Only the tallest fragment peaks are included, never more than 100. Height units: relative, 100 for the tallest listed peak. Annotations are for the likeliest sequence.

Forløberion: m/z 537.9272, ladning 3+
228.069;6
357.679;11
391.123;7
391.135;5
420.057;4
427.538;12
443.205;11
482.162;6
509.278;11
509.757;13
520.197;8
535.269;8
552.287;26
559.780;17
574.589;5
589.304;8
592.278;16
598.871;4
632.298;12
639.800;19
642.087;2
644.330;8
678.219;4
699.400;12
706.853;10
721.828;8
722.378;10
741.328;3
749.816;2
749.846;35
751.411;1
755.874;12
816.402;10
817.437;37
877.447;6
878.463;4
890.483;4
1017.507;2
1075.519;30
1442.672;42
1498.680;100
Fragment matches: 535.269 y4; 592.278 y5; 817.437 y7; 1017.507 y9; 559.780 y10²⁺; 639.800 y11²⁺; 1498.680 y13; 749.846 y13²⁺; 741.328 y13-NH3²⁺
Assignment: LGYC[+57.0215]TEAPKGIC[+57.0215]SR
Confidence in the match: 99%
Mods: carbamidomethylation on C4 and carbamidomethylation on C12
Formula: C67H110N20O22S2
Monoisotopic mass: 1610.7545 Da
Mass error: +3.3 ppm
Bond coverage: 7 of 13
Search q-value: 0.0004
Source protein: FAD-binding domain-containing protein (CHLRE_16g690431v5, A8JAG1)
Measured neutral mass: 1610.760 Da
Stretches of unproven order: G2-Y3, E6-A7, P8-K9, I11-R14

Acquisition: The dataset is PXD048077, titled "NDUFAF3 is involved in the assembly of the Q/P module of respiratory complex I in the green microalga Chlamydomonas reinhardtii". The sample was taken from Chlamydomonas reinhardtii. Sample details: material: purified mitochondria; extract: immunoprecipitation eluate. Protein digestion was performed with trypsin. Instrument | Q Exactive.